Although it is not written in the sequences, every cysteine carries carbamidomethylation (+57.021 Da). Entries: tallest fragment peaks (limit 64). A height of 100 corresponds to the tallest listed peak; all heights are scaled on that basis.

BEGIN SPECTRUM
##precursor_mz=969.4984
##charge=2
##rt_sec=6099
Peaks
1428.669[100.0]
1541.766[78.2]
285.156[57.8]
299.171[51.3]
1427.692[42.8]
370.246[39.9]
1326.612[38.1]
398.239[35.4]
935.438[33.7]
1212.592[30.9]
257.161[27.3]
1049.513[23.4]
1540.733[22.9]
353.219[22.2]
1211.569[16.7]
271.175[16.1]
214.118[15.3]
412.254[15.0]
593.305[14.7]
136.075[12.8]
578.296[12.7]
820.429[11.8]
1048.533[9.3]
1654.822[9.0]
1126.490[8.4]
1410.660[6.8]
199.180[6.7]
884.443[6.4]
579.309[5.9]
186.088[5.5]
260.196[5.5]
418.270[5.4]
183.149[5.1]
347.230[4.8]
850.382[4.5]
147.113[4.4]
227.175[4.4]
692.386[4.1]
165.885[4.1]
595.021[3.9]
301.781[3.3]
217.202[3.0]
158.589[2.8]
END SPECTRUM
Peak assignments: 147.113 = y1 +K, 260.196 = y2 +L, 347.230 = y3 +S, 418.270 = y4 +A, 578.296 = y5 +C, 820.429 = y7 +EL, 935.438 = y8 +D, 1048.533 = y9 +L, 1326.612 = y11 +DY, 1427.692 = y12 +T, 1540.733 = y13 +L, 214.118 = b3 +VGG, 285.156 = b4 +A, 398.239 = b5 +I, 1410.660 = y12-NH3, 257.161 = a4, 370.246 = a5, 186.088 = internal GGA, 299.171 = internal GGAI, 136.075 = immonium Y
Possible sequences: {"VGGAILTDYLDELCASLK": "99%"}
Mods: only the fixed ones; Molecular formula: C85H140N20O29S; Explained intensity: 53%; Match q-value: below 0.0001; Source protein: N-acetyltransferase domain-containing protein (SMACR_01258, A0A8S8ZUM6); Protein's organism: Sordaria macrospora; Precursor neutral mass: 1936.982 Da

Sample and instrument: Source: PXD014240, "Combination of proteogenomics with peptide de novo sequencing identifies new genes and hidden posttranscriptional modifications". The sample under study is from Sordaria macrospora. The sample: strain: R19027 (wild type); genotype: wild type; genome: PRJNA391581; material: mycelium; time: 7 days; medium: BMM liquid medium; method: trypsin digestion, pH 8. Enzyme used for proteolysis: trypsin.